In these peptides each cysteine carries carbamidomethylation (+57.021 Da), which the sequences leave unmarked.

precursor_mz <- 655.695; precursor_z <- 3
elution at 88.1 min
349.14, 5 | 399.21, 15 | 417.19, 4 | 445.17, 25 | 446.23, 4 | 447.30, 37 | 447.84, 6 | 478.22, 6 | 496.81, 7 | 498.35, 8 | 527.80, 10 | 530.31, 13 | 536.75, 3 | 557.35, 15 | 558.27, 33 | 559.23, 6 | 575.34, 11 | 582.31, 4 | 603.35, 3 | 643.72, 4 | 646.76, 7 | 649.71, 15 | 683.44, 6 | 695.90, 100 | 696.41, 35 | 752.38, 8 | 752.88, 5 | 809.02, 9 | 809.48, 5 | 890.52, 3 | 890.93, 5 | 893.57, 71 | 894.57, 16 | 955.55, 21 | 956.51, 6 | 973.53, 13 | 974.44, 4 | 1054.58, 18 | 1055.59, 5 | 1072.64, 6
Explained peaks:
| m/z | ion |
|---|---|
| 349.14 | b3 |
| 445.17 | b4-NH3 |
| 446.23 | b4-NH3 isotope |
| 447.30 | y8++ |
| 496.81 | y9++ |
| 527.80 | b10-H2O++ |
| 536.75 | b10++ |
| 557.35 | b5-H2O |
| 558.27 | b5-NH3 |
| 559.23 | b5-NH3 isotope |
| 575.34 | b5 |
| 582.31 | y5 |
| 649.71 | parent-H2O+++ |
| 683.44 | y6 |
| 695.90 | y13++ |
| 752.38 | y14++ |
| 809.02 | y15++ |
| 890.52 | y16++ |
| 893.57 | y8 |
| 894.57 | y8 isotope |
| 955.55 | b9-H2O |
| 973.53 | b9 |
| 974.44 | b9 isotope |
| 1054.58 | b10-H2O |
| 1072.64 | b10 |
Interpretation: QGYLIPTAEVPITNLHAK, 0.99
Order not shown by the fragments: Q1-G2, P6-E9, P11-I12, N14-K18

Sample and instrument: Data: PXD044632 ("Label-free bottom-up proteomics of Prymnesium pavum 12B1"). Biological source: Prymnesium parvum. Experimental condition: strain: 12B1; material: lyophilized cell pellet; extract: tryptic peptides (urea/SDS lysate). The proteins underwent trypsin digestion. MS/MS on Orbitrap Fusion, fragmentation by CID. Low-resolution MS/MS; allow 0.5 m/z on fragment masses.